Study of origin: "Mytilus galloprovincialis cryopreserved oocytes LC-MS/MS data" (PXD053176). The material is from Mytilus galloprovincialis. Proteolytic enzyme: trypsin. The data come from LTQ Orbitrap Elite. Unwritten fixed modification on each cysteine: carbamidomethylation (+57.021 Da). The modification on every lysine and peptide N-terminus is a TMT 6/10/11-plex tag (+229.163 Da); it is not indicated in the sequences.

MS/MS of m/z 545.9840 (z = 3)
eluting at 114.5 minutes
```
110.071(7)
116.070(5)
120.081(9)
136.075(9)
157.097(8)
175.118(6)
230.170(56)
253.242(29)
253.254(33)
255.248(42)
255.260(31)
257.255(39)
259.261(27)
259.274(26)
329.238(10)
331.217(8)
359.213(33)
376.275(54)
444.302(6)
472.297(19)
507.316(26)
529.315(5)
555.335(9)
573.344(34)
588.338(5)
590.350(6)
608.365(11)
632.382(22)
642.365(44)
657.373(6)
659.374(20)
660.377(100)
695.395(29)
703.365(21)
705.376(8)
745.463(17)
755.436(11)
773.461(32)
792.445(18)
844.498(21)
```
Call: EITSLAPSTMK
Est. probability: 99%
Alternatives: nothing close
PTMs: only the fixed ones
Molecular formula: C66[13C]8H128N14[15N]2O22S
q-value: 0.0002
Neutral mass: 1634.930 Da
Order not shown by the fragments: none
Assigned peaks: y1 = 376.275, y2 = 507.316, y3 = 608.365, y4 = 695.395, y5 = 792.445, b1 = 359.213, b2 = 472.297, b3 = 573.344, b4 = 660.377, b5 = 773.461, b6 = 844.498, y3-H2O = 590.350, b3-H2O = 555.335, b4-H2O = 642.365, a1 = 331.217, a2 = 444.302, a4 = 632.382, a5 = 745.463, whole tag = 230.170